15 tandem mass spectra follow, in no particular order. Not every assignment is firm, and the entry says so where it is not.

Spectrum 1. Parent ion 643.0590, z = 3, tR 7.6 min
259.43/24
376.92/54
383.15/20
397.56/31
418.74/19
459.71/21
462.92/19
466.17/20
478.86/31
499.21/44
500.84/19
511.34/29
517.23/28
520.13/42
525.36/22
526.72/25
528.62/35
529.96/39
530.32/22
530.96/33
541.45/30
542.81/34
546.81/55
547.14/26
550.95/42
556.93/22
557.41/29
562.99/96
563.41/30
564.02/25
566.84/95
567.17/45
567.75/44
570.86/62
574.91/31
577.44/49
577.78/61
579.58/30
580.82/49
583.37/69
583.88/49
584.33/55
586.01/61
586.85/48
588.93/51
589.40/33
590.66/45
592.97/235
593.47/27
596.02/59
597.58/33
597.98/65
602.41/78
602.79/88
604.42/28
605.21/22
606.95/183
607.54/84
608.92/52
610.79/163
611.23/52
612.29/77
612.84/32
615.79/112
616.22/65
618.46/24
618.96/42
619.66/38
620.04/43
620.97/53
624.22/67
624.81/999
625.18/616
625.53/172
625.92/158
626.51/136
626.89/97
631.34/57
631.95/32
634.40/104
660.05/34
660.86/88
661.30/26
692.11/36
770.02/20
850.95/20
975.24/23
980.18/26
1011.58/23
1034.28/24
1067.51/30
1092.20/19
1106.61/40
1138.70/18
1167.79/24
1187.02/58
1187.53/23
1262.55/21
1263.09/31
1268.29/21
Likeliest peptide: unknown

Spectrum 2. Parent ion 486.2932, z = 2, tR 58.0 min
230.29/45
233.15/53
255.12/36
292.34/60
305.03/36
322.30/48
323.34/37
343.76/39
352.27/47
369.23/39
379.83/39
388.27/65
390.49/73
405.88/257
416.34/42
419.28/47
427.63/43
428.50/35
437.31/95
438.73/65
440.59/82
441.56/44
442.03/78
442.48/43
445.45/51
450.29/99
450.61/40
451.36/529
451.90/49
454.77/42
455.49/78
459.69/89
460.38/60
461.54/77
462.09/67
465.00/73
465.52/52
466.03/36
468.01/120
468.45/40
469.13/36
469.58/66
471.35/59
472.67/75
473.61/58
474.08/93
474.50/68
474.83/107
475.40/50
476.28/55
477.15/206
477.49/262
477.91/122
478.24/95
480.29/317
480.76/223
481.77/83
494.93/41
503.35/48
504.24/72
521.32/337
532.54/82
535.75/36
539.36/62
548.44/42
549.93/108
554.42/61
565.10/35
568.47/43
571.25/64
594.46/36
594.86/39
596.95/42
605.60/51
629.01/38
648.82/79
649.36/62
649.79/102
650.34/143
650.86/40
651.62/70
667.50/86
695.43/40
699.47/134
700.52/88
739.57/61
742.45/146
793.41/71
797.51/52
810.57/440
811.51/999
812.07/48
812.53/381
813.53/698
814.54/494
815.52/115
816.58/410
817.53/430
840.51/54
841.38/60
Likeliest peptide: no confident match

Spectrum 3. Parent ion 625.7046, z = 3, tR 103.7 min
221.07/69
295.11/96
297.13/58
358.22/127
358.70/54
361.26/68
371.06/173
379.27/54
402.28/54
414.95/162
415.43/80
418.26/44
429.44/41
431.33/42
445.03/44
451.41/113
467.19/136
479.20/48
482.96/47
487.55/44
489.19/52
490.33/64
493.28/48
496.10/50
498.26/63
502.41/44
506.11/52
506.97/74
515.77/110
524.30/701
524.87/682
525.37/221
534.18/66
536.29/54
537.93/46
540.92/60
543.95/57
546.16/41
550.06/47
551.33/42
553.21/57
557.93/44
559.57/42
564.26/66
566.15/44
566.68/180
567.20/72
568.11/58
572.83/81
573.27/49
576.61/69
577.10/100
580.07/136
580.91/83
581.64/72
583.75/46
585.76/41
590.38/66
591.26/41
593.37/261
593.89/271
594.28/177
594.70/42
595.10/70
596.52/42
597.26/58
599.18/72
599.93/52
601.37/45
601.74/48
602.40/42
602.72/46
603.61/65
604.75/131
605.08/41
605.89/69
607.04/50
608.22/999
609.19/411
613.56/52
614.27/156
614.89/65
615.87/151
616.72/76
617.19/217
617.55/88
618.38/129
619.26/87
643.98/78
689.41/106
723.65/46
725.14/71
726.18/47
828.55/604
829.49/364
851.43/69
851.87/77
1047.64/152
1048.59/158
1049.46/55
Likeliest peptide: unidentified

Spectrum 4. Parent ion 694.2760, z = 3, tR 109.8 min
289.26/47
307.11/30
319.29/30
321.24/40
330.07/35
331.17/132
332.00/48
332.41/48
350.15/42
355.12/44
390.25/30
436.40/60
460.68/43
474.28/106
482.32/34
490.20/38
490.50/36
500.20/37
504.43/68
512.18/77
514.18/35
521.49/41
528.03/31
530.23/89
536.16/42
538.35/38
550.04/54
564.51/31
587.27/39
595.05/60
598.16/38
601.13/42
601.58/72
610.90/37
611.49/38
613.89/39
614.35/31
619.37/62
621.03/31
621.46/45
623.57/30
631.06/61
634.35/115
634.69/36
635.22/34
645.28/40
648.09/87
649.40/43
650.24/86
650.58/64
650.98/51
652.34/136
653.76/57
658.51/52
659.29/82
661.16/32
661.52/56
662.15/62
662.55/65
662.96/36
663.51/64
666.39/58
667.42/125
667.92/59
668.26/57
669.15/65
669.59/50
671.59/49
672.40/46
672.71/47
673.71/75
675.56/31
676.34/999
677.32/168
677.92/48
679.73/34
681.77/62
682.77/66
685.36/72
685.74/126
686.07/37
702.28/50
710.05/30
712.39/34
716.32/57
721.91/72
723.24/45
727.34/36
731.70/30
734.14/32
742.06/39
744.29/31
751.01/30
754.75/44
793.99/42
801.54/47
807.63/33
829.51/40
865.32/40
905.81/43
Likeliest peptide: unassigned

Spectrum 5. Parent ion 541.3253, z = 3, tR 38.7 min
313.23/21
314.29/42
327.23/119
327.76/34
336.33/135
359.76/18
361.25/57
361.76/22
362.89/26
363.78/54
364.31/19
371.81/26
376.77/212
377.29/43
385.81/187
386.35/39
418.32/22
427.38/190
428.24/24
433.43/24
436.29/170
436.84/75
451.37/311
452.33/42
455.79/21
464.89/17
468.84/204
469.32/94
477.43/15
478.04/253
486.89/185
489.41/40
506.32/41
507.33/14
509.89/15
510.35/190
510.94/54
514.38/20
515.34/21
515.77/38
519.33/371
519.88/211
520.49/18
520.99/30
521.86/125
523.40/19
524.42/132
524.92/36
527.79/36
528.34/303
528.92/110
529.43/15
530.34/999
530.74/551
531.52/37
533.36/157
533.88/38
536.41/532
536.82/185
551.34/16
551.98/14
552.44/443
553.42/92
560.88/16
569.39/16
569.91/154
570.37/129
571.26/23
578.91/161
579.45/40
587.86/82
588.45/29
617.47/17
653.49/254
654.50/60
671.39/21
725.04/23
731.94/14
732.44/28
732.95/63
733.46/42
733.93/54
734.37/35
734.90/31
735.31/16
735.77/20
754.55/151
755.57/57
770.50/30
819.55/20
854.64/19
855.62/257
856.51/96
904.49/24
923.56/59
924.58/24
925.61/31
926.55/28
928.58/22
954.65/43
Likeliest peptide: unknown

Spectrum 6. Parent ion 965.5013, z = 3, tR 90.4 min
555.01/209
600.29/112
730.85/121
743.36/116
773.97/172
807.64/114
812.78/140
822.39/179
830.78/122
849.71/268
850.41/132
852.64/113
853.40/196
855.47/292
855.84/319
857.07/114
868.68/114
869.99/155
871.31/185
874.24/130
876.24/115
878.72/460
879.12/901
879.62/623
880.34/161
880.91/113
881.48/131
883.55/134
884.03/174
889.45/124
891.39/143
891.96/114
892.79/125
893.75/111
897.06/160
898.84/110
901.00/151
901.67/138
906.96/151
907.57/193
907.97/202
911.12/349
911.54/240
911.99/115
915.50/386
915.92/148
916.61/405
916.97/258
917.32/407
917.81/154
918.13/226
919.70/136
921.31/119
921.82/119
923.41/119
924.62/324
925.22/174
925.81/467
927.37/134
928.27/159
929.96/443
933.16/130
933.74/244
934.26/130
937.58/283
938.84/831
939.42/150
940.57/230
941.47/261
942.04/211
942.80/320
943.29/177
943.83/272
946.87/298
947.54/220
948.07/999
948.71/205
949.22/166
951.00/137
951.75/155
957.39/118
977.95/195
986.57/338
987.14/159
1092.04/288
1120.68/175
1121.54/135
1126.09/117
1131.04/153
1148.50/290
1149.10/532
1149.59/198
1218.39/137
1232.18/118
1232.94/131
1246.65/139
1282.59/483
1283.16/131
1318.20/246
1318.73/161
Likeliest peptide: not identified

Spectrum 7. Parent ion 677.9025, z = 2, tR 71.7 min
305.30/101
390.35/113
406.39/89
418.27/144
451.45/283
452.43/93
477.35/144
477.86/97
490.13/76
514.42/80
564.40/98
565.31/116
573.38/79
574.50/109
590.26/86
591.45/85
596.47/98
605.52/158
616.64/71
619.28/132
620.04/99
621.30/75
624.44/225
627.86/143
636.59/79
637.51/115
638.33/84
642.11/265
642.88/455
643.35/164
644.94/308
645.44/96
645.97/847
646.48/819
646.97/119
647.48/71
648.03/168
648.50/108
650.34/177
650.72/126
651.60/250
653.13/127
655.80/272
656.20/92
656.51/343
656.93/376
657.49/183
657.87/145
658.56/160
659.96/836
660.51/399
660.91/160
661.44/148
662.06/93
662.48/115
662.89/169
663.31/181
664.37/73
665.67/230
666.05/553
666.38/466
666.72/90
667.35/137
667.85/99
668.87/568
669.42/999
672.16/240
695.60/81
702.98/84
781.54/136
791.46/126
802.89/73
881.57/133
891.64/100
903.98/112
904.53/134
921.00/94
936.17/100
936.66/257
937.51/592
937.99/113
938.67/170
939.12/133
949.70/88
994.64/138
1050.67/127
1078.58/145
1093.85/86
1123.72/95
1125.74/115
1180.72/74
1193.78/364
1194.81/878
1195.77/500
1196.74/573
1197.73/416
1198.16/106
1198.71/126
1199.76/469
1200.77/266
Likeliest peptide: [+304.2071]-LGVSGYLVSR
Estimated confidence: highly likely, 85%
PTMs: a TMTpro tag on the N-terminus
Peak identities: 390.35 = a1 | 418.27 = b1 | 574.50 = b3 | 637.51 = y5 | 668.87 = p-H2O²⁺ | 781.54 = y7 | 881.57 = b6 | 937.51 = y9 | 994.64 = b7 | 1093.85 = b8 | 1180.72 = b9

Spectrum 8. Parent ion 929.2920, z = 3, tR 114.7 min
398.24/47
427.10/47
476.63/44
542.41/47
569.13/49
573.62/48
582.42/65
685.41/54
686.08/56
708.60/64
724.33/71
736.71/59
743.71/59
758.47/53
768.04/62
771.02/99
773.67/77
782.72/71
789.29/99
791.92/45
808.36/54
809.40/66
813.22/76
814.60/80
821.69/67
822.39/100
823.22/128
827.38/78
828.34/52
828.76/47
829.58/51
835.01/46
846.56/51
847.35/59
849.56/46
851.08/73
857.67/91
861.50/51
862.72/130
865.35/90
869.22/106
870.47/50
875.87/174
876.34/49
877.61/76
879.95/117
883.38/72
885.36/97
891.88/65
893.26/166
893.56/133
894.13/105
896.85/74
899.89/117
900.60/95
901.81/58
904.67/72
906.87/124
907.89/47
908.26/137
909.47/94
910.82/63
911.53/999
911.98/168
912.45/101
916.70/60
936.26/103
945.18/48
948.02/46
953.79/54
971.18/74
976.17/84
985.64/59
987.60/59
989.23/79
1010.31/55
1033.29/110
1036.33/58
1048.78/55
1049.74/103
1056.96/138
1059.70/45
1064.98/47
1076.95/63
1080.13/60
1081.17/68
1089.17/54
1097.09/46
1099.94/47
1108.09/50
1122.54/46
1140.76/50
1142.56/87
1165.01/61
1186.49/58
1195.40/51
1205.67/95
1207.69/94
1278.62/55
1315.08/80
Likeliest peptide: none found

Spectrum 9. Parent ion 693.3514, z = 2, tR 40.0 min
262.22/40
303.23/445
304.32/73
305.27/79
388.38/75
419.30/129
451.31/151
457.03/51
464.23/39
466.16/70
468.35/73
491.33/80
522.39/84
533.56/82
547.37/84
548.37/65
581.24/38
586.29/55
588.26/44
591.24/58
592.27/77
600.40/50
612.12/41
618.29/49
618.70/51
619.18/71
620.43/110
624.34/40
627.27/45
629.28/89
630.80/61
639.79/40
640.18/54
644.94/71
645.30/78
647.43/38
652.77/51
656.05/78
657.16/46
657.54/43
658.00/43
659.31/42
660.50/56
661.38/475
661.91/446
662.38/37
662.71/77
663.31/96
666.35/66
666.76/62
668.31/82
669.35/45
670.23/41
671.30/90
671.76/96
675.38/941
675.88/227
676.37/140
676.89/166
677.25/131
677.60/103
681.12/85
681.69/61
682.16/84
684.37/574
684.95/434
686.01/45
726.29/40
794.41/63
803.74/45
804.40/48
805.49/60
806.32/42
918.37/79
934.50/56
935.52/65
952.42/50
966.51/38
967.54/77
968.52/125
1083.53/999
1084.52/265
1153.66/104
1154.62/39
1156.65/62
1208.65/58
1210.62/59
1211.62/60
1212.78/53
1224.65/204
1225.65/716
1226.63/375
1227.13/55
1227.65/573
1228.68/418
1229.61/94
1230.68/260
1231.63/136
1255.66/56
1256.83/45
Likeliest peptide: unidentified

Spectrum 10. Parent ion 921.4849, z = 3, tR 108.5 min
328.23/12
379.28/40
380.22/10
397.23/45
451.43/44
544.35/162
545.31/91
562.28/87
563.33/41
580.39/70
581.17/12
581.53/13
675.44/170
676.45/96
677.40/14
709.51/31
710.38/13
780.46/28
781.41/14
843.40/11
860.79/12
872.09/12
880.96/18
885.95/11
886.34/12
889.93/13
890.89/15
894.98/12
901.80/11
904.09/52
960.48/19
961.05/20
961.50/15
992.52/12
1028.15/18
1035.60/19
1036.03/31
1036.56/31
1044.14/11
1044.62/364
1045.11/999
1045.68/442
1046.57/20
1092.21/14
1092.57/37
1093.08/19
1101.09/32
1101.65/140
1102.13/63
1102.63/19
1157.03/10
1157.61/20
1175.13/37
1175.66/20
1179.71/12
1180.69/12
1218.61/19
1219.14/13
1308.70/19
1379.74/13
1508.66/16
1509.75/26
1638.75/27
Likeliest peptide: [+42.0106]-ALTSFLPAPTQLSQDQLEAEEK[+304.2071]
Estimated confidence: highly likely, 90%
PTMs: acetylation on the N-terminus and a TMTpro tag on K22
Peak identities: 397.23 = b4-H2O | 451.43 = y1 | 544.35 = b5-H2O | 562.28 = b5 | 563.33 = b5 13C | 580.39 = y2 | 675.44 = b6 | 676.45 = b6 13C | 709.51 = y3 | 710.38 = y3 13C | 780.46 = y4 | 781.41 = y4 13C | 1044.62 = y16²⁺ | 1101.09 = y17²⁺

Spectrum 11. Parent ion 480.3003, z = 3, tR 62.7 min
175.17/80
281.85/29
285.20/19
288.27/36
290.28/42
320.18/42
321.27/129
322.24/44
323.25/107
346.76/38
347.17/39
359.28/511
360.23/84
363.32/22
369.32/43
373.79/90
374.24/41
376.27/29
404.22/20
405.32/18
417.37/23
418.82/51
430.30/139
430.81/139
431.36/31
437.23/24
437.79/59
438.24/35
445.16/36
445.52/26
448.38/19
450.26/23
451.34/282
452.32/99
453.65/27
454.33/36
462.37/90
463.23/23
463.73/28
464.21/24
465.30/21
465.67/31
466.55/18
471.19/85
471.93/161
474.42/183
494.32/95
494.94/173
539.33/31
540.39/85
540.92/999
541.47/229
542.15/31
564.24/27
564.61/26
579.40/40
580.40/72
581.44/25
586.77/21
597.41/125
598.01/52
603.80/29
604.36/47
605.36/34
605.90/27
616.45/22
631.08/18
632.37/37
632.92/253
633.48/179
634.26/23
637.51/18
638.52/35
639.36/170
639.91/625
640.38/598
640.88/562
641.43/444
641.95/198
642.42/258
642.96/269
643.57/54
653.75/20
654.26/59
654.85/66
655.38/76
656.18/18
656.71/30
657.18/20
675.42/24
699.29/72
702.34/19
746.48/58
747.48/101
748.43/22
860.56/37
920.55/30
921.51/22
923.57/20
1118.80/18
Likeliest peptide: [+304.2071]-GDRLLEK[+304.2071]
Estimated confidence: about even, 50%
Peak identities: 373.79 = b4²⁺ | 430.30 = b5²⁺ | 451.34 = y1 | 452.32 = y1 13C | 474.42 = p-H2O³⁺ | 494.94 = b6²⁺ | 539.33 = y6²⁺ | 580.40 = y2 | 581.44 = y2 13C | 633.48 = b3 | 675.42 = y3-H2O | 746.48 = b4

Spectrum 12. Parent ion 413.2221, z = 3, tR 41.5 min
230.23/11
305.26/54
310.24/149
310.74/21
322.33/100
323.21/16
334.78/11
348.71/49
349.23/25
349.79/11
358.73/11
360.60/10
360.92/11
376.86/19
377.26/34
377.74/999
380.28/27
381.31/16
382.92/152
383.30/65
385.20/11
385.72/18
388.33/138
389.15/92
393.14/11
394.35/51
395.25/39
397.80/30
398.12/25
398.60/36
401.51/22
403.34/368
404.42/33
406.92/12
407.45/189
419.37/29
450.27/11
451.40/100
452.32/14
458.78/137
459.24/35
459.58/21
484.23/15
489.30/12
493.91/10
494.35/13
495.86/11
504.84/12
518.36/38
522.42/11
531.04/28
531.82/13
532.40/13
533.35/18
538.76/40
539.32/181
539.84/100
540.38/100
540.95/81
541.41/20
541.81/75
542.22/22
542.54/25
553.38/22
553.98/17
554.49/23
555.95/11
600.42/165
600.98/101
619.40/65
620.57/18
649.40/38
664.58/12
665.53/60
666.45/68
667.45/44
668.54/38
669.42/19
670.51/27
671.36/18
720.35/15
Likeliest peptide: no reliable match

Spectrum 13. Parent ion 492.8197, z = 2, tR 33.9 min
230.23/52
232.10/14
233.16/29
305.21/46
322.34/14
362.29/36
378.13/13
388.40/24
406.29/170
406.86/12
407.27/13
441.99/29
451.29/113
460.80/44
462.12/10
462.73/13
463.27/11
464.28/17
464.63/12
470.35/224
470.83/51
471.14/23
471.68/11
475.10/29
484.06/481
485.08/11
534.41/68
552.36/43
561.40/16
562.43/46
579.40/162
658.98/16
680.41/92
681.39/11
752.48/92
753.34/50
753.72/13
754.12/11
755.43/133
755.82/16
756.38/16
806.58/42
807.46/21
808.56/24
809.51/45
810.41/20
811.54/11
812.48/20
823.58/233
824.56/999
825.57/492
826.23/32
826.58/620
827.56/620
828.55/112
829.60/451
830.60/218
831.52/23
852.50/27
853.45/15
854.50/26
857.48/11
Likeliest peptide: no peptide assigned

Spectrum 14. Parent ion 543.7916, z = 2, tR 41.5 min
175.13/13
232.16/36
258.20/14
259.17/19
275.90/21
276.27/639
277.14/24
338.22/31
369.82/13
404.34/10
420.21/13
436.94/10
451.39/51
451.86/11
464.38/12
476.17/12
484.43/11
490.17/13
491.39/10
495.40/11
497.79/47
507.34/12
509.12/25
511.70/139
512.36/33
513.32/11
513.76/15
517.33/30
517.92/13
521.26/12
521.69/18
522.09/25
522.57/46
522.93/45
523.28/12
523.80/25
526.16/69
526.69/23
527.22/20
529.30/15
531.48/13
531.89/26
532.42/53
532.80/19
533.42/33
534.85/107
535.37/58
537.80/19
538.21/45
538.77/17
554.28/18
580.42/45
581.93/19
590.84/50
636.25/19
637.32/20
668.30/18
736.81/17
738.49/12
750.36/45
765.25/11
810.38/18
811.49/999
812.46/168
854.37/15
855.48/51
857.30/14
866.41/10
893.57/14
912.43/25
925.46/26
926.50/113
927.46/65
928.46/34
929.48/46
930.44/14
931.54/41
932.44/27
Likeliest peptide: no peptide assigned

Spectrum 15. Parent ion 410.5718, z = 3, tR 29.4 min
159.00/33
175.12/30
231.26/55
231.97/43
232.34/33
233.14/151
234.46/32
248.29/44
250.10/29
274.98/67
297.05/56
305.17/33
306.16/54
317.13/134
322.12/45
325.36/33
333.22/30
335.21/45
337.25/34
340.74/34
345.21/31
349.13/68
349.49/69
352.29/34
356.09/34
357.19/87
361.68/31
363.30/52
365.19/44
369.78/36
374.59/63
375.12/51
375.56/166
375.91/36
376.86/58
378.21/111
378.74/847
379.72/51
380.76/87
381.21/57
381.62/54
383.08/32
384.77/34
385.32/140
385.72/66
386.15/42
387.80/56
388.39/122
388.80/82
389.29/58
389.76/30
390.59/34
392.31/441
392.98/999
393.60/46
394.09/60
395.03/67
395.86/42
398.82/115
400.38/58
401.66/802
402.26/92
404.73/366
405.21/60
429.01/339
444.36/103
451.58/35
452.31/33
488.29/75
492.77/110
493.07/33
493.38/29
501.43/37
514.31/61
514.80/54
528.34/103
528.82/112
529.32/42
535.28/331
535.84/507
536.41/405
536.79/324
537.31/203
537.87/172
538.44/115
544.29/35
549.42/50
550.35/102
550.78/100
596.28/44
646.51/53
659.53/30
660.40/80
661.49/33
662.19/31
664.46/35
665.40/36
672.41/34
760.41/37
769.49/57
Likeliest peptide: none found

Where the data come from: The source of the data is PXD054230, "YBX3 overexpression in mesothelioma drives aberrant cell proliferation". Sample species: Homo sapiens. The study examines changes in RNA-binding proteins in malignant pleural mesothelioma using orthogonal organic phase separation (OOPS). Interfaces (RNA-bound proteins) and inputs (total proteome) of three patient-derived mesothelioma cell lines and healthy primary control cells grown under standard conditions were TMT-multiplexed and analysed, with each deposited result covering all cell lines. Experimental condition: material: cultured cells; extract: OOPS interface (RNA-bound proteins); mixed conditions: mesothelioma patient-derived cell lines 7T, 8T, 13T and healthy primary control cells. Protease used: trypsin. These are CID spectra acquired on Orbitrap Fusion Lumos. Fragment masses are of low resolution, good to about 0.5 m/z.